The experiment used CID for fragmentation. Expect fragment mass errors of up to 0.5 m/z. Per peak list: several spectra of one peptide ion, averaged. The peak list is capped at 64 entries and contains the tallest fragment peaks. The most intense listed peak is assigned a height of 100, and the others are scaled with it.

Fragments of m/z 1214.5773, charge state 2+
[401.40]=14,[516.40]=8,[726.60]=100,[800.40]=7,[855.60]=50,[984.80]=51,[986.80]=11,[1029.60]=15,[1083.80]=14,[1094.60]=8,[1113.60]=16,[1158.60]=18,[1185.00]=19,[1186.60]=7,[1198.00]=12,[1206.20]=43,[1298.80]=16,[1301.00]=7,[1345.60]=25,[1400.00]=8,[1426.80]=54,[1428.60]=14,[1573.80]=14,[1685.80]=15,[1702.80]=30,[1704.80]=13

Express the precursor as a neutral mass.
Multiplying (m/z − 1.00728) by 2 gives a neutral mass of 2427.140 Da.

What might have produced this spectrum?
(+42.01)-ADDAEQQQTTNTVEEPLDLIR
Certainty: near certain

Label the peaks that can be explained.
401.40 y3+
516.40 y4+
726.60 y6+
800.40 b7+
855.60 y7+
984.80 y8+
1029.60 b9+
1083.80 y9+
1113.60 b10-NH3+
1298.80 y11+
1345.60 b12+
1400.00 y12+
1426.80 b13-H2O+
1573.80 b14+
1685.80 b15-NH3+
1702.80 b15+

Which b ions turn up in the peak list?
b7, b9, b12, b14 and b15.

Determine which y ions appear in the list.
y3, y4, y6, y7, y8, y9, y11 and y12.

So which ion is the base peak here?
Identity of m/z 726.60: y6+ - the last 6 residues (PLDLIR), charge 1+.